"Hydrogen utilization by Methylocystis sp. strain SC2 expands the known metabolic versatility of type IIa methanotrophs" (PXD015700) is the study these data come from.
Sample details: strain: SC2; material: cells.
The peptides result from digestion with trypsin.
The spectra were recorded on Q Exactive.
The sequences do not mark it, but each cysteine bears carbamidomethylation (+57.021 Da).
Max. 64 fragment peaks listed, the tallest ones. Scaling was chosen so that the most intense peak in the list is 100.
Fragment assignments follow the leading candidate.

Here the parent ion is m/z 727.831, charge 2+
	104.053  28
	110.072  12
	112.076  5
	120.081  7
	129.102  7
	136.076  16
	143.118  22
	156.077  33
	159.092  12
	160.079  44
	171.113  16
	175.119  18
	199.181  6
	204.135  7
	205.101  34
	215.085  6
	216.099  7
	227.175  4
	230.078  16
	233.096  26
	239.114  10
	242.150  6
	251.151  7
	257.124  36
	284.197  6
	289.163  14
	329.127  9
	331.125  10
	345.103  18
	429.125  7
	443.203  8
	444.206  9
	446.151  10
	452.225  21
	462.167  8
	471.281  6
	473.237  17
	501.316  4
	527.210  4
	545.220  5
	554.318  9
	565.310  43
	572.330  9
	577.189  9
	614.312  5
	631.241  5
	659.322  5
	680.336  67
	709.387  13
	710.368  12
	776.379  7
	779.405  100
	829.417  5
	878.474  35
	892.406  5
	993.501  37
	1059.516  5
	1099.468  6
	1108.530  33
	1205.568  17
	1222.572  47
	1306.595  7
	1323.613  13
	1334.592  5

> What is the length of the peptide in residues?
Length: 12 residues.

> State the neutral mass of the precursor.
Neutral mass = 2 × (m/z − 1.00728) = 1453.647 Da.

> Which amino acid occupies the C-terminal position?
R = arginine.

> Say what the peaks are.
104.053 [immonium M], 136.076 [immonium Y], 175.119 [y1], 205.101 [a2], 215.085 [b2-H2O], 216.099 [TN internal], 230.078 [ND internal], 233.096 [b2], 289.163 [y2], 329.127 [b3-H2O], 331.125 [TND internal], 345.103 [NDD internal], 446.151 [TNDD internal], 452.225 [y3], 462.167 [b4], 565.310 [y4], 577.189 [b5], 680.336 [y5], 779.405 [y6], 878.474 [y7], 993.501 [y8], 1108.530 [y9], 1222.572 [y10], 1306.595 [y11-NH3], 1323.613 [y11]

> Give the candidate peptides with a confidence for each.
MTNDDVVDLYNR
Confidence: confident

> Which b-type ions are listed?
b2, b4 and b5.